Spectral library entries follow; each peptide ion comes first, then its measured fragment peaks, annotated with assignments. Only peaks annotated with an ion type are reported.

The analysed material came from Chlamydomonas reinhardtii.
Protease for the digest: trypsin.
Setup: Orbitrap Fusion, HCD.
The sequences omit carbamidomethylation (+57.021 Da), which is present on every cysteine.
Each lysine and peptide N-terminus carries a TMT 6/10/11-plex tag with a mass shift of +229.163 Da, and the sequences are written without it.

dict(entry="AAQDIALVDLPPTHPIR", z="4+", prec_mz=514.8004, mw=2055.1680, peaks=[(157.133, 68, "int(IA-CO)"), (175.118, 40, "y1"), (185.128, 68, "int(IA)"), (215.102, 48, "int(VD)"), (230.169, 59, "intact tag"), (301.207, 53, "b1"), (328.187, 128, "int(LVD)"), (360.712, 87, "y6²⁺"), (372.244, 85, "b2"), (385.257, 129, "y3"), (399.225, 43, "int(ALVD)"), (409.238, 754, "y7²⁺"), (500.305, 105, "b3"), (522.316, 54, "y4"), (572.830, 52, "y10²⁺"), (615.330, 999, "b4"), (623.362, 47, "y5"), (720.415, 418, "y6"), (728.416, 160, "b5"), (799.452, 423, "b6"), (817.469, 740, "y7"), (912.537, 55, "b7"), (930.555, 54, "y8"), (1045.580, 117, "y9")])
Reliability: confident, 99%